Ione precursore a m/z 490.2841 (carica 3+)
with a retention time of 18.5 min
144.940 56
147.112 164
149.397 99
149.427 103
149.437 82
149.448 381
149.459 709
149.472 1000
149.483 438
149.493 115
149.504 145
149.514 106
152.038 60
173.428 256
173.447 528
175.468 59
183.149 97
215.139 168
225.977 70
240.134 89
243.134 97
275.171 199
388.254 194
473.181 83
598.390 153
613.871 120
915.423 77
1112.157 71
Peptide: IEKEKNEPIIGAK
P(correct): 90%
Mods: none
Calculated mass: 1467.8297 Da
Share of listed intensity explained: 17%
Protein match: Polysaccharide deacetylase (CD630_15220, Q18C42)
Position in protein: 53-65
Neutral mass: 1467.830 Da
Fragment matches:
147.11 y1
215.14 a2
243.13 b2
275.17 y3
388.25 y4
598.39 y6

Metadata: The material is from Clostridioides difficile 630. Experimental condition: strain: 630; material: cell lysate; extract: RNA-bait pull-down eluate (streptavidin beads). Digestion of the proteins employed trypsin. Instrument used: Orbitrap Fusion. Fragmentation used: HCD.